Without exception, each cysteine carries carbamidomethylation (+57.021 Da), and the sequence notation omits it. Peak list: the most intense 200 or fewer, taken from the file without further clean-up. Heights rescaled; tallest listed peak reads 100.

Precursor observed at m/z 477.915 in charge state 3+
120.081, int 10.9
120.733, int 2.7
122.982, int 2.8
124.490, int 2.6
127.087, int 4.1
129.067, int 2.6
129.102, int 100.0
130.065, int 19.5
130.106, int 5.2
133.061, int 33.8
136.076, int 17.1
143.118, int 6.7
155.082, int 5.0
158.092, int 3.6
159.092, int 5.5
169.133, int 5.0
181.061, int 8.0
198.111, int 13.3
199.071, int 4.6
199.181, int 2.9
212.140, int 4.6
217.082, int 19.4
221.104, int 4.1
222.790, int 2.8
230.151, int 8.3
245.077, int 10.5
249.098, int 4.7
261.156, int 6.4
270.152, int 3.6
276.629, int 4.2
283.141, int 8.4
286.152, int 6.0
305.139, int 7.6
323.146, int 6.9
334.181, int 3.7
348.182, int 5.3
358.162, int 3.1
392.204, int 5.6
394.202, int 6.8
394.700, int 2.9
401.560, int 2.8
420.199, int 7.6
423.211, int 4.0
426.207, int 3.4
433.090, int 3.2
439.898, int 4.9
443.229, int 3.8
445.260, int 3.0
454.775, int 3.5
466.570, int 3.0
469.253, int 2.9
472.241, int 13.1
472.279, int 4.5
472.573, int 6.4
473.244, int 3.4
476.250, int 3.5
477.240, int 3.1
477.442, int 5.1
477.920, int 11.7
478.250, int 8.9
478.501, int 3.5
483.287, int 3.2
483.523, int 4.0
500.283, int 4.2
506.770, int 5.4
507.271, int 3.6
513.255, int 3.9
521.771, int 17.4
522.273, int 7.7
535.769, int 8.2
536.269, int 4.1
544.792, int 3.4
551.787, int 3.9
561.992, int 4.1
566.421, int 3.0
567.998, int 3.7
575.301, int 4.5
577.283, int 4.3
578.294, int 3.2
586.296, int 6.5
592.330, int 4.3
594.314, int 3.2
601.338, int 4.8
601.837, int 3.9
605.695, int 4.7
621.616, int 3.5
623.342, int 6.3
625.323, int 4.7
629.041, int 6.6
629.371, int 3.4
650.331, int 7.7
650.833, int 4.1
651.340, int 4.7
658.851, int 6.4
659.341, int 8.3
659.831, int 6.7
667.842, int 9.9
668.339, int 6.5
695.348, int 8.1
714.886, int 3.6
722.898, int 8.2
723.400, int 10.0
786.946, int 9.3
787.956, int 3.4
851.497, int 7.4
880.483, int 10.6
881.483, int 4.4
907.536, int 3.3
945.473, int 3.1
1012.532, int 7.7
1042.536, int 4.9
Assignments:
mz,ion
133.061,y1 +N
261.156,y2 +K
1012.532,y8
506.770,y8^2+
575.301,y9^2+ +H
667.842,y11^2+ +GQ
155.082,b2 +PG
283.141,b3 +Q
420.199,b4 +H
394.202,b7^2+ +PRN
535.769,b9^2+ +PW
586.296,b10^2+ +T
577.283,b10-18^2+
127.087,a2
392.204,a4
472.241,p-17^3+
323.146,GQH internal
651.340,PRNPW internal
159.092,immonium W
472.573,p-17^3+ isotope
507.271,y8^2+ isotope
536.269,b9^2+ isotope
668.339,y11^2+ isotope
First choice: PGQHPRNPWTKN [99%]
PTMs: none
Elemental formula: C63H94N22O17
Calculated mass: 1430.7167 Da
Bond coverage: 8 of 11
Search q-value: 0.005
Measured neutral mass: 1430.723 Da

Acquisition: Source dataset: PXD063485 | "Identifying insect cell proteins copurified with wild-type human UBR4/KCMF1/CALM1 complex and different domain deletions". The analysed material came from Trichoplusia ni. Recorded for this sample: strain: High Five cells; material: purified recombinant human UBR4/KCMF1/CALM1 complex with copurified insect proteins; extract: HisTrap affinity and size-exclusion purification. Protein digestion was performed with Asp-N. The peptide ions were fragmented by HCD; the mass spectrometer was Orbitrap Exploris 480.